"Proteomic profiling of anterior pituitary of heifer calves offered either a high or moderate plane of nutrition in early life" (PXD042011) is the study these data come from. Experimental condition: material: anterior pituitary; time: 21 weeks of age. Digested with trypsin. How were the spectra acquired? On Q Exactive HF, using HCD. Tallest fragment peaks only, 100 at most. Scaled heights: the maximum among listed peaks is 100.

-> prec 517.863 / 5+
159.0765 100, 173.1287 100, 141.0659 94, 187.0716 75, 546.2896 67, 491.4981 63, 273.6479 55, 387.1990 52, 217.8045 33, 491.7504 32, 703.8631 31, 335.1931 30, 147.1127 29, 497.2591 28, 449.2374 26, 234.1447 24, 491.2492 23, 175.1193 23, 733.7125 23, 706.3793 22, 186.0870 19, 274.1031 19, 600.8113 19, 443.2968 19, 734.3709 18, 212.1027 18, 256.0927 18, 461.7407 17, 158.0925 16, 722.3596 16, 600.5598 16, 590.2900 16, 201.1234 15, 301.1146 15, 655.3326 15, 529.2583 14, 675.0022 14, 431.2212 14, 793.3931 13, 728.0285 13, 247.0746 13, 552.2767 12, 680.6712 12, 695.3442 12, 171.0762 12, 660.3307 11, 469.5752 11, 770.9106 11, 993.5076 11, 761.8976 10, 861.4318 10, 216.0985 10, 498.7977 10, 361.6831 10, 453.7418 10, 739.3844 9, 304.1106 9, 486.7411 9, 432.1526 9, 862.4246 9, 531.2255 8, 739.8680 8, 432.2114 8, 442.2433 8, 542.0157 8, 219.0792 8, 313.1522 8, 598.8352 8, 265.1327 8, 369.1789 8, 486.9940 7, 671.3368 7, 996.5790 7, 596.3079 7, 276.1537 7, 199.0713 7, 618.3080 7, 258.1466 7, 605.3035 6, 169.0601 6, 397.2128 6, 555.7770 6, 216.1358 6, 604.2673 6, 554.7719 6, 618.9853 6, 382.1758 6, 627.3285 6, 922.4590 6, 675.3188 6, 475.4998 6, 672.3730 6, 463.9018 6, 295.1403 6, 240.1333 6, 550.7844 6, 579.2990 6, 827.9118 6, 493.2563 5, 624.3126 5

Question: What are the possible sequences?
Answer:
1) GESLGIRHEEAPGHRPTTNPNTSK, secure

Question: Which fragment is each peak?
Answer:
147.1127 y1
234.1447 y2
335.1931 y3
449.2374 y4
546.2896 y5
273.6479 y5^2+
660.3307 y6
862.4246 y8
655.3326 y12^2+
703.8631 y13^2+
469.5752 y13^3+
739.3844 y14^2+
493.2563 y14^3+
733.7125 y20^3+
187.0716 b2
274.1031 b3
554.7719 b10^2+
590.2900 b11^2+
680.6712 b19^3+
216.1358 y2-H2O
431.2212 y4-H2O
432.2114 y4-NH3
529.2583 y5-NH3
265.1327 y5-NH3^2+
618.3080 y11-NH3^2+
695.3442 y13-NH3^2+
169.0601 b2-H2O
256.0927 b3-H2O
369.1789 b4-H2O
159.0765 a2
240.1333 internal SLG-H2O
258.1466 internal SLG
295.1403 internal TNP-H2O
313.1522 internal TNP

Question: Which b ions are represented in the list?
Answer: b2, b3, b10, b11 and b19.